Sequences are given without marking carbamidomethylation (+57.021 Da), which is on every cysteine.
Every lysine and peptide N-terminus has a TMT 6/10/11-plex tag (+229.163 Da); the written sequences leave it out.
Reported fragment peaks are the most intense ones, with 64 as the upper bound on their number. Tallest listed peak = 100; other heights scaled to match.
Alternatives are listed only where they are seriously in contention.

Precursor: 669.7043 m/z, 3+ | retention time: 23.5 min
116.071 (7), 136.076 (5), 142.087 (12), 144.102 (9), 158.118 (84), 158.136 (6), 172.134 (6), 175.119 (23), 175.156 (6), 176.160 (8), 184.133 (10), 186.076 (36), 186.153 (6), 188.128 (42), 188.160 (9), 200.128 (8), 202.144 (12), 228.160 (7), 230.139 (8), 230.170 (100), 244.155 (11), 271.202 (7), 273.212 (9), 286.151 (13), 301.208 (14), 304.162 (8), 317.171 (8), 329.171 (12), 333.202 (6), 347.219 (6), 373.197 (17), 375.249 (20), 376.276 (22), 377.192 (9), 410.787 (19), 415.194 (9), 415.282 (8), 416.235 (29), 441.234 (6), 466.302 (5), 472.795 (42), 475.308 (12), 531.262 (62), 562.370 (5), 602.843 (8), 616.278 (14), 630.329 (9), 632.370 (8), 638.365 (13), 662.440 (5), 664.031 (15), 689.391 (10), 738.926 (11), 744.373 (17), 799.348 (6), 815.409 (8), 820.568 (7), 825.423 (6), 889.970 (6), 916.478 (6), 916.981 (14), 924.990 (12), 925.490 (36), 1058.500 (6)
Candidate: ADDVNANEESKK
Chance of being right: 0.99
Modified residues: only the fixed ones
Formula: C76[13C]12H146N19[15N]3O30
Calculated mass: 2006.0889 Da
Precursor mass error: +1.1 ppm
Share of listed intensity explained: 37%
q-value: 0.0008
Measured neutral mass: 2006.091 Da
Order not shown by the fragments: N7-E8, S10-K11
Explained peaks: 230.170 cleaved tag, 531.262 b3, 416.235 b2, 376.276 y1, 410.787 y3++, 744.373 b5, 664.031 p-NH3+++, 301.208 b1, 475.308 y4++, 738.926 y9++, 689.391 y8++, 630.329 b4, 273.212 a1, 632.370 y7++, 815.409 b6, 820.568 y3, 1058.500 b8, 466.302 y4-H2O++

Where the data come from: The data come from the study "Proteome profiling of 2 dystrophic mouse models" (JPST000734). Material from Mus musculus was analysed. Sample conditions: strain: C57BL/6 background; material: tibialis anterior muscle; health: mixed: healthy and Duchenne muscular dystrophy models; time: 16 weeks of age; multiplexed genotypes: wild type, mdx, mdx52 (3 mice each); fraction: IEF fraction 36. The enzyme used for digestion was trypsin. Instrument used: Q Exactive. Fragmentation used: HCD.